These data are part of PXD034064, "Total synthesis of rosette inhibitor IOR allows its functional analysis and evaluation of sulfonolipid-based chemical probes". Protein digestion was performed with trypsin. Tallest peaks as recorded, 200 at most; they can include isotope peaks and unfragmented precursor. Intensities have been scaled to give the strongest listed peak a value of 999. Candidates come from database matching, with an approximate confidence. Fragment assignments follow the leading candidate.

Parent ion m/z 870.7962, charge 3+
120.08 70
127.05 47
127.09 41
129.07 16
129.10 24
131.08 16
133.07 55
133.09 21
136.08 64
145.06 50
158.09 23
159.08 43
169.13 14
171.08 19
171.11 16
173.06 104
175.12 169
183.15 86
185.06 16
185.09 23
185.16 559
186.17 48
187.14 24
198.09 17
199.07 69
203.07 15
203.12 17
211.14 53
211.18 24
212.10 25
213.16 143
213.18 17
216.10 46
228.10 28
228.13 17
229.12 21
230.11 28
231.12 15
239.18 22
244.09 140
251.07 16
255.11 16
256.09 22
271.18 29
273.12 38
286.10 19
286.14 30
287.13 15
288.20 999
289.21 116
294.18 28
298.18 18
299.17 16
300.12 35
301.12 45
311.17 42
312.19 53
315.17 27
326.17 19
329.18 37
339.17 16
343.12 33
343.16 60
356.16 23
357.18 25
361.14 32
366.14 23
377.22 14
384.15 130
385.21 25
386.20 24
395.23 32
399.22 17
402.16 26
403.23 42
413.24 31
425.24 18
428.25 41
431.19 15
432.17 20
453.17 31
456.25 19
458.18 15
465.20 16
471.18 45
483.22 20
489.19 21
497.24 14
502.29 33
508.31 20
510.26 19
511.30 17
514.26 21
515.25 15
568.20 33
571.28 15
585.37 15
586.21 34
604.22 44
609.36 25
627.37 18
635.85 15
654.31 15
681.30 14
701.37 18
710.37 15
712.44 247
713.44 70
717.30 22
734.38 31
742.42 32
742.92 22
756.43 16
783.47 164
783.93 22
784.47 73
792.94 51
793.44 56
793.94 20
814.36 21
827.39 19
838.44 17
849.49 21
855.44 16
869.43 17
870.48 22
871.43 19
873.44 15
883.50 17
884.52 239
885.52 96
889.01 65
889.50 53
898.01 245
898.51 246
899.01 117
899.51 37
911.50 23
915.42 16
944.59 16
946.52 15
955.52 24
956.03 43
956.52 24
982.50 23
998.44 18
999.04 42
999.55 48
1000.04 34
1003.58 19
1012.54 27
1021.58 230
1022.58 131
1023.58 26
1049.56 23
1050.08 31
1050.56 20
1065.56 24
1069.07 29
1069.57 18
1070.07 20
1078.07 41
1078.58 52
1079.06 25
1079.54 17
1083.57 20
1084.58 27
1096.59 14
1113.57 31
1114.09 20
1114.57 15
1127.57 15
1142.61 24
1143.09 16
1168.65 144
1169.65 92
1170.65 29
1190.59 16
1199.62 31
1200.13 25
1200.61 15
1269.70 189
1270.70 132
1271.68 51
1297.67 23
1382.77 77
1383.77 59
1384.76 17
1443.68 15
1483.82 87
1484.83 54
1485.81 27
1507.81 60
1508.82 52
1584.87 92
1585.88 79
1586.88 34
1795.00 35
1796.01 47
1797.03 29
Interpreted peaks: y2 (288.20); a2 (185.16); y6 (712.44); y16^2 iso1 (898.51); y16^2 (898.01); y8 (884.52); y9 (1021.58); y11 (1269.70); y1 (175.12); y7 (783.47); y10 (1168.65); b2 (213.16); internal-N(deam)GA (244.09); y11 iso1 (1270.70); y9 iso1 (1022.58); y16^2 iso2 (899.01); y2 iso1 (289.21); internal-N(deam)G (173.06); y8 iso1 (885.52); y14 (1584.87); y10 iso1 (1169.65); y13 (1483.82); internal-PI-CO (183.15); y14 iso1 (1585.88); y12 (1382.77); y7 iso1 (784.47); immonium F (120.08); y6 iso1 (713.44); y16-H2O^2 (889.01); y12 iso1 (1383.77); y14^2 iso1 (793.44); y13 iso1 (1484.83); internal-PI (211.14); internal-PIT (312.19); y20^2 iso1 (1078.58); y14^2 (792.94); internal-N(deam)G-CO (145.06); y18^2 iso1 (999.55); a2 iso1 (186.17); y16 iso1 (1796.01); internal-N(deam)GAG (301.12); y17^2 iso1 (956.03); internal-GT (159.08); y18^2 (999.04); y3 (403.23); a5 (428.25); y20^2 (1078.07); y16^2 iso3 (899.51); y16 (1795.00); internal-SDP (300.12); y14 iso2 (1586.88); internal-GTSD (361.14); y13^2 (742.42); internal-PITT (413.24); y23^2 (1199.62); internal-LN(deam)G (286.14); y10 iso2 (1170.65); y2-NH3 (271.18); y20-H2O^2 (1069.07); internal-PIT-H2O (294.18); internal-AGT (230.11); internal-AGT-H2O (212.10); internal-LN(deam)GA (357.18); y23^2 iso1 (1200.13); b4 (385.21); y17^2 (955.52); y3-NH3 (386.20); y17^2 iso2 (956.52); y19^2 (1049.56); y1-NH3 (158.09); y13^2 iso1 (742.92); y14-H2O^2 (783.93); y15^2 (849.49); internal-LN(deam) (229.12); y20-H2O^2 iso2 (1070.07); y14^2 iso2 (793.94); internal-DPI (326.17); b5 (456.25); y9-H2O (1003.58); internal-PITTLT (627.37); y20-H2O^2 iso1 (1069.57); internal-PIVD (425.24); y9^2 (511.30); internal-GA (129.07); internal-GT-CO (131.08); internal-SD-H2O (185.06); internal-SD (203.07); b12 (1127.57); y17-H2O^2 (946.52); internal-GAGT (287.13)
Ranked matches:
1. VLN(deam)GAGTSDPITTLTFHTAPIVDIR, highly likely, 95%
Backbone bonds with an ion: 20 of 24
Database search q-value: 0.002
From protein: peptidylprolyl isomerase (PTSG_10832, F2URI0)
Species: Salpingoeca rosetta